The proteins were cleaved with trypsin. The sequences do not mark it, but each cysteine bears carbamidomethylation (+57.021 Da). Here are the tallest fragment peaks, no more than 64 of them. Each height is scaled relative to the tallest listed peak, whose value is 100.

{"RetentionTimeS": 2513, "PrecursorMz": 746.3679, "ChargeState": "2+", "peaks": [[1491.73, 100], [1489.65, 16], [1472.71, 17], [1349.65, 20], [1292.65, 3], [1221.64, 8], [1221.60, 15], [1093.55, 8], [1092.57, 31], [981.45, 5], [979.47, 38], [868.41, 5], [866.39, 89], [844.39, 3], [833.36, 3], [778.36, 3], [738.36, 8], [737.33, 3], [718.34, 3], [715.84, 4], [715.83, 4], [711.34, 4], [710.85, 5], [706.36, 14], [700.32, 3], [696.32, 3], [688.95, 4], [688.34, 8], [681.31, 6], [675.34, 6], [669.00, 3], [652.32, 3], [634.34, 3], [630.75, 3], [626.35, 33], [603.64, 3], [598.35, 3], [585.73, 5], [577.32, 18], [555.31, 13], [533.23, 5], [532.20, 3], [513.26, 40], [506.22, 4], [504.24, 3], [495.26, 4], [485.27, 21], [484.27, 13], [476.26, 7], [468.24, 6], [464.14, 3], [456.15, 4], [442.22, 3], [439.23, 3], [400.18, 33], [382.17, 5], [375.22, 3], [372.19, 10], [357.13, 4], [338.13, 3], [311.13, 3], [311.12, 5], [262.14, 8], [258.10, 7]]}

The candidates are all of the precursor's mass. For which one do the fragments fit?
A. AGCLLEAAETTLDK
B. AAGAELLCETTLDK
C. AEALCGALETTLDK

The answer is B.

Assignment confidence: very high, 99%
Fragment matches: parent 1491.73, y7 866.39, b6 513.26, y8 979.47, b5 400.18, b7 626.35, y9 1092.57, a6 485.27, y12 1349.65, y5 577.32, y10 1221.60, y6 706.36, a5 372.19, y6-H2O 688.34, y2 262.14, y4 476.26, y12++ 675.34, b5-H2O 382.17, y13++ 710.85, b6-H2O 495.26, y3 375.22, a7 598.35, y11 1292.65